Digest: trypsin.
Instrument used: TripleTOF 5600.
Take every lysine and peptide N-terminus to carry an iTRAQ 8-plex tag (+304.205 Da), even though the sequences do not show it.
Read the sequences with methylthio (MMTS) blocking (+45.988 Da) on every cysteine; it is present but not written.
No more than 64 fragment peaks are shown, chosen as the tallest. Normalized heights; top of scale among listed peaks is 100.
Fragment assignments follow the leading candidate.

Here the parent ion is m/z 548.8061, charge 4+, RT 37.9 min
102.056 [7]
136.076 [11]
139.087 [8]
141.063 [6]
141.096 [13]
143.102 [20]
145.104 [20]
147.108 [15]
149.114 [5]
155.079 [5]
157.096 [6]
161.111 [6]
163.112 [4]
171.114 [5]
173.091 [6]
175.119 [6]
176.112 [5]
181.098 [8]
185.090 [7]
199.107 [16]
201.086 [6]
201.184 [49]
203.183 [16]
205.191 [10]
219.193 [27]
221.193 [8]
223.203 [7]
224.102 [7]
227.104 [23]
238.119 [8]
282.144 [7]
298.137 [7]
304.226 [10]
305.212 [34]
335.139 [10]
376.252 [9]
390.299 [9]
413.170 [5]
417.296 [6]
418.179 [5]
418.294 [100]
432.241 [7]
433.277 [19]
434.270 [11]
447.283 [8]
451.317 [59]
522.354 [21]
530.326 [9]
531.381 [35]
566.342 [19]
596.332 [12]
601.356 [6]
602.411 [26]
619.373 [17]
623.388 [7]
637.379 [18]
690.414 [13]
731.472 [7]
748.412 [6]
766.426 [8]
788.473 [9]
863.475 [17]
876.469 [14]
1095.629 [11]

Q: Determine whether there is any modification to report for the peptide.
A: None.

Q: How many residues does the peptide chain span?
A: It contains 16 residues.

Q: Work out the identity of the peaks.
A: b1 = 418.29; y1 = 451.32; b2 = 531.38; tag ion = 305.21; b3 = 602.41; y2 = 566.34; y3 = 637.38; y5 = 863.48; y3-H2O = 619.37; a1 = 390.30; b5 = 788.47; y4 = 766.43; internal PEA = 298.14; y5 2+ = 432.24; imm. E = 102.06; y4-H2O = 748.41

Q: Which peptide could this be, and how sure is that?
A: IIAEGANGPTTPEADK
Posterior probability: 99%

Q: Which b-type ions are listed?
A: b1, b2, b3 and b5.

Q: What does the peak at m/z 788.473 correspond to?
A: The ion observed at m/z 788.473 is b5. It represents the first 5 residues (IIAEG), charge 1+.

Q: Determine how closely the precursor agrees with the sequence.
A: The expected m/z is 548.8059, making the error +0.3 ppm.

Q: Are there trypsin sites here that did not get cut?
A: Missed cleavages: none.